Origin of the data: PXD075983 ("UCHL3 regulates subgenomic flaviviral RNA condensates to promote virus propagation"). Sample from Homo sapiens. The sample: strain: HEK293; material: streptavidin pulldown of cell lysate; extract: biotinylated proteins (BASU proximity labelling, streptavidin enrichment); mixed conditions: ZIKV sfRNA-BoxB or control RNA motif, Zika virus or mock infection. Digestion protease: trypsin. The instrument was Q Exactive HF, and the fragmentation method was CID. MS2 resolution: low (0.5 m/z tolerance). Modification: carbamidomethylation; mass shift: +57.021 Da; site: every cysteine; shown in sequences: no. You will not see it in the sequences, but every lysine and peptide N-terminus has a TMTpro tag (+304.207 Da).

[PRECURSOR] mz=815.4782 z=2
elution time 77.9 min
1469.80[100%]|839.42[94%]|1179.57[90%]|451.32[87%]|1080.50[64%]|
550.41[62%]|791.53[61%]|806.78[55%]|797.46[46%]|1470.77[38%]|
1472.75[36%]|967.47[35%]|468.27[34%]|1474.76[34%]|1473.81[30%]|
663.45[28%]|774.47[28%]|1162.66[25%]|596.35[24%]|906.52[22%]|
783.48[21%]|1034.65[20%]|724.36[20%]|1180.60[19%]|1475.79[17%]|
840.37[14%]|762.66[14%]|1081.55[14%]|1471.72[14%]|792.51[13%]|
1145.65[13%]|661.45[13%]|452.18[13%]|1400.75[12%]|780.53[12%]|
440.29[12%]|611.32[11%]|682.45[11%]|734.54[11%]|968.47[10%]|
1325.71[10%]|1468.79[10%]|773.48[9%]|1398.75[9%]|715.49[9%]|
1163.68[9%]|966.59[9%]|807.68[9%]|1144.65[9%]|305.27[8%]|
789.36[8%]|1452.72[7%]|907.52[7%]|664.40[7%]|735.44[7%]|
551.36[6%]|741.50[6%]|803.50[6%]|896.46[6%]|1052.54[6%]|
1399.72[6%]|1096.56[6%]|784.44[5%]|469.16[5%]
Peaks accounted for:
451.32 → y1
550.41 → y2
663.45 → y3
791.53 → y4
906.52 → y5
1034.65 → y6
1162.66 → y7
468.27 → b1
596.35 → b2
724.36 → b3
839.42 → b4
967.47 → b5
1080.50 → b6
1179.57 → b7
773.48 → y4-H2O
774.47 → y4-NH3
1144.65 → y7-H2O
1145.65 → y7-NH3
440.29 → a1
1052.54 → a6
806.78 → precursor-H2O++
452.18 → y1 13C
469.16 → b1 13C
551.36 → y2 13C
664.40 → y3 13C
792.51 → y4 13C
840.37 → b4 13C
907.52 → y5 13C
968.47 → b5 13C
1081.55 → b6 13C
1163.68 → y7 13C
1180.60 → b7 13C
Best candidate: YQQDQIVK (75%); alternatively YQQDQLVK (25%)